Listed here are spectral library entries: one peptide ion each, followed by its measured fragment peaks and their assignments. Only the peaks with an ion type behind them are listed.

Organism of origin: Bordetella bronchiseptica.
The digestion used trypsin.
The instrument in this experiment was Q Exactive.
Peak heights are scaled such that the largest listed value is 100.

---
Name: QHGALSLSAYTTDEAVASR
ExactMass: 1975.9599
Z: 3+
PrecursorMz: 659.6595
mz_array: [1112.508,949.456,865.451,848.409,847.439,776.406,632.335,503.293,490.240,432.254,377.154,333.187,266.123,262.150,249.098,248.114,201.123,185.128,183.113,175.119,173.128,157.133,136.076,110.071,101.071]
intensity_array: [6,22,7,27,11,9,23,21,7,9,8,15,6,6,8,8,12,15,7,31,11,13,100,34,11]
ion: ["y10","y9","b9","y8","b9-H2O","b8-H2O","y6","y5","b5-NH3","y4","b4-NH3","y3","b2","y2","b2-NH3","b2-H2O","internal-LS","internal-AL","internal-LS-H2O","y1","internal-LS-CO","internal-AL-CO","imm(Y)","imm(H)","a1"]
Assignment confidence: very high, 99%